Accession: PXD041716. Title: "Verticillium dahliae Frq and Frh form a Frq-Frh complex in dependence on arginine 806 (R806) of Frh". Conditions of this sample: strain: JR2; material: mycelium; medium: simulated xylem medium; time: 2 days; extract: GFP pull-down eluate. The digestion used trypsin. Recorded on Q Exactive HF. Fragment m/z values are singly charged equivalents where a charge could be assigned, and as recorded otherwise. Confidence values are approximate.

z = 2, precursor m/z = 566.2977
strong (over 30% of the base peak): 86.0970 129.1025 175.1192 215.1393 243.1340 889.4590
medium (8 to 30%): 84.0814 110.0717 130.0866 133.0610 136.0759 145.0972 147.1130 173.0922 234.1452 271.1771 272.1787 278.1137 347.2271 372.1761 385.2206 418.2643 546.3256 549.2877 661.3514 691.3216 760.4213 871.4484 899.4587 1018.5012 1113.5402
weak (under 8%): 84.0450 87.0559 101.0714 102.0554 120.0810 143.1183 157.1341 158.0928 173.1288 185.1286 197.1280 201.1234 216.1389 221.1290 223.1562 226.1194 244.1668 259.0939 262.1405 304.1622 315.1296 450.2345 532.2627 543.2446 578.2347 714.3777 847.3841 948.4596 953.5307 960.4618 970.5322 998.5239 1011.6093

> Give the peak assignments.
147.1130 is y1, 234.1452 is y2, 347.2271 is y3, 418.2643 is y4, 546.3256 is y5, 661.3514 is y6, 760.4213 is y7, 889.4590 is y8, 1018.5012 is y9, 243.1340 is b2, 372.1761 is b3, 129.1025 is y1-H2O, 130.0866 is y1-NH3, 871.4484 is y8-H2O, 215.1393 is a2, 157.1341 is int. AL-CO, 173.1288 is int. LS-CO, 185.1286 is int. AL, 201.1234 is int. LS, 259.0939 is int. EE, 315.1296 is int. DQA, 84.0450 is immonium E-H2O, 84.0814 is immonium K-NH3, 86.0970 is immonium L/I, 101.0714 is immonium Q, 102.0554 is immonium E

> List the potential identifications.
{"IEEVDQALSK": "almost certain, 99%"}

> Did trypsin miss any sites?
None present.

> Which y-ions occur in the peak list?
y1, y2, y3, y4, y5, y6, y7, y8 and y9.

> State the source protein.
Large ribosomal subunit protein uL30m (BJF96_g363, A0AA44WRR0), residues 56 to 65.

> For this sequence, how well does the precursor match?
Referenced to the computed m/z of 566.2982, the error is -0.9 ppm.